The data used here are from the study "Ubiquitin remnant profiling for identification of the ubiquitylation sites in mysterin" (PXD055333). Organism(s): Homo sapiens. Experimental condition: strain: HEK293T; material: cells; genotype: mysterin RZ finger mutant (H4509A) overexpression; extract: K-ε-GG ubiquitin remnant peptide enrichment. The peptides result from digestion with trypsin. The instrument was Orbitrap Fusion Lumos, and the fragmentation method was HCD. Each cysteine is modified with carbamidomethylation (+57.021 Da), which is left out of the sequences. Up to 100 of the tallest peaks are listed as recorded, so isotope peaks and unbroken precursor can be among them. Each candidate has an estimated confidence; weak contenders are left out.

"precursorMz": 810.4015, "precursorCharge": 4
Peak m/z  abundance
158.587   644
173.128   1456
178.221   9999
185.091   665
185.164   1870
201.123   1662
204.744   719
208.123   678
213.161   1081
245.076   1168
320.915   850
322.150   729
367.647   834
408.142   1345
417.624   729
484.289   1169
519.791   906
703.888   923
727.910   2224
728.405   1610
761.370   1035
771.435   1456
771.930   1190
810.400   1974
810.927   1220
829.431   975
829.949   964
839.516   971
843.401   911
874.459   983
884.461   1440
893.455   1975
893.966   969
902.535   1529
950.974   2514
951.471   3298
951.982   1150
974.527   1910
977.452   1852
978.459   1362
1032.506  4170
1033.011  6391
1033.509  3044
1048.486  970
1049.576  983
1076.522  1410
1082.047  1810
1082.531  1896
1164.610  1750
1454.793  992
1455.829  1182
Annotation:
484.289: y4
839.516: y6
1454.793: y11
727.910: y11²⁺
771.435: y12²⁺
893.455: y14²⁺
950.974: y15²⁺
1032.506: y16²⁺
1082.047: y17²⁺
213.161: b2
977.452: b8
1076.522: b9
884.461: y14-H2O²⁺
185.164: a2
810.400: p⁴⁺
408.142: internal EYD
728.405: y11²⁺+i
771.930: y12²⁺+i
951.471: y15²⁺+i
978.459: b8+i
1033.011: y16²⁺+i
1033.509: y16²⁺+2i
First choice: LVEYDIDEVVYDEDSPYQNIK(gg)ILHSK, 80%; alternatively LVEYDIDEVVYDEDSPYQNIKILHSK(gg), 5%
The site of the modification is ambiguous.
Source protein: Spermine synthase (SMS, P52788) | Measured neutral mass: 3237.577 Da